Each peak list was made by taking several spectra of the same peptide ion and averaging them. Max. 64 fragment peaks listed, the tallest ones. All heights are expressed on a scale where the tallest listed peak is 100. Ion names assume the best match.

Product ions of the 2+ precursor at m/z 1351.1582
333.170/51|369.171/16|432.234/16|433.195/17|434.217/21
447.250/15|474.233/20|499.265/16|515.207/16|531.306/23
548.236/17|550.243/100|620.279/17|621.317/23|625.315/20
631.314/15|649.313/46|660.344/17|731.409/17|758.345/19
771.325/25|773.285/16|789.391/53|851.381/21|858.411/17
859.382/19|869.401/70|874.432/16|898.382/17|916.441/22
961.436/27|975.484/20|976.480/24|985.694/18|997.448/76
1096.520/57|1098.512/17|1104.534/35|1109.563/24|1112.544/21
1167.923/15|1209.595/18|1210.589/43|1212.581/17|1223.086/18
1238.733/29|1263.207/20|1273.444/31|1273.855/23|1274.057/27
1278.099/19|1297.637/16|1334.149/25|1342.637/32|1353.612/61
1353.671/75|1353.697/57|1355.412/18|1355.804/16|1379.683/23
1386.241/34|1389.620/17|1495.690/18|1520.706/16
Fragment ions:
ion	m/z
y3+ +DAK	333.170
y4+ +V	432.234
y5+ +V	531.306
y6+ +E	660.344
y7+ +E	789.391
y9+ +SV	975.484
y10+ +E	1104.534
b5+	550.243
b6+ +V	649.313
b8+ +GY	869.401
b9+ +Q	997.448
b10+ +V	1096.520
b11+ +I	1209.595
b6-H2O+	631.314
b8-H2O+	851.381
b13-H2O+	1379.683
a6+	621.317
prec-NH3++	1342.637
Rank 1: YVSEAVGYQVISTEAESVEEVVDAK
Probability correct: 99%
Could also be: none found
PTMs: none
Elemental formula: C118H185N27O45
Theoretical neutral mass: 2700.3018 Da
Intensity explained: 39%
Bond coverage: 13 of 24

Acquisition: Material from Zea mays was analysed. Fragmented using CID.